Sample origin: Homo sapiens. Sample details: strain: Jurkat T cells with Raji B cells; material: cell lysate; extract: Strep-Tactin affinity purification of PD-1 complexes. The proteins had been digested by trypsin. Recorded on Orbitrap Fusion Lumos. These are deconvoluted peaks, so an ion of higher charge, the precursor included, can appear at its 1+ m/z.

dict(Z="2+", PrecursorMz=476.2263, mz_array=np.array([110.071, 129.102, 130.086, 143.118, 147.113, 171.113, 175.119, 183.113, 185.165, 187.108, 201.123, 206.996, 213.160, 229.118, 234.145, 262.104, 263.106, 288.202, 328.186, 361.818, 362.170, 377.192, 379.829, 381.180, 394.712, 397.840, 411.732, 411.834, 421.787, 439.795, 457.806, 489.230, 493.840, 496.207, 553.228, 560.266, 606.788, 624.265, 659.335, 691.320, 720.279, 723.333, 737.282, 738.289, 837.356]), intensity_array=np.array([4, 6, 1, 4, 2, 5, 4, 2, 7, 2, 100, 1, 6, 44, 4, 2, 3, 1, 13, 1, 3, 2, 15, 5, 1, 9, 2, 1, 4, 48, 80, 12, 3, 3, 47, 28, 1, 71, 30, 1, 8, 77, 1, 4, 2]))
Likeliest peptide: DIVAGDM(+15.99)SK, very strong, 99%
Molecular formula: C38H66N10O16S
Theoretical neutral mass: 950.4379 Da
Error: +0.2 ppm
Matched intensity: 70%
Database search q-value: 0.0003
Fragment assignments: 129.102 [y1-H2O], 130.086 [y1-NH3], 143.118 [int. VA-CO], 147.113 [y1], 171.113 [int. VA], 185.165 [int. IV-CO], 201.123 [a2], 213.160 [int. IV], 229.118 [b2], 234.145 [y2], 328.186 [b3], 362.170 [y7++], 381.180 [y3], 489.230 [y5-CH4SO], 496.207 [y4], 553.228 [y5], 560.266 [y6-CH4SO], 624.265 [y6], 659.335 [y7-CH4SO], 723.333 [y7]